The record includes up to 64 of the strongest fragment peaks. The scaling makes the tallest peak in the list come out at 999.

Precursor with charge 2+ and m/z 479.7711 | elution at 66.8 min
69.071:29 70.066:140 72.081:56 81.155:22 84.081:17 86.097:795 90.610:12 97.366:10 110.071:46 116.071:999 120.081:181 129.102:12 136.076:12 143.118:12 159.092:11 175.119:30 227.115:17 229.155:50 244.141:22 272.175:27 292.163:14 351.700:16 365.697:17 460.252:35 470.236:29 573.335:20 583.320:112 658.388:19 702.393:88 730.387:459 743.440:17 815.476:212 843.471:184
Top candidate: SRPELFIP
Posterior probability: 0.99
Other candidates: nothing close
Chemical formula: C45H71N11O12
Intensity explained: 89%
Backbone bonds with an ion: 5 of 7
Protein's organism: Paracoccus denitrificans
Identified fragments: y_1 = 116.071; immonium L/I = 86.097; b_6 = 730.387; a_7 = 815.476; b_7 = 843.471; immonium F = 120.081; immonium P = 70.066; b_5 = 583.320; a_6 = 702.393; y_2 = 229.155; b_4 = 470.236; b_2 = 244.141; b_2-NH3 = 227.115; b_6 2+ = 365.697; b_5 2+ = 292.163

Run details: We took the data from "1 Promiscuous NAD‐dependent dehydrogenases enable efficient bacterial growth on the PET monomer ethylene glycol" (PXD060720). The origin of the sample is Paracoccus denitrificans SD1. Sample details: material: cells. The sample was digested using trypsin. Acquisition details: instrument Orbitrap Exploris 480, fragmentation HCD.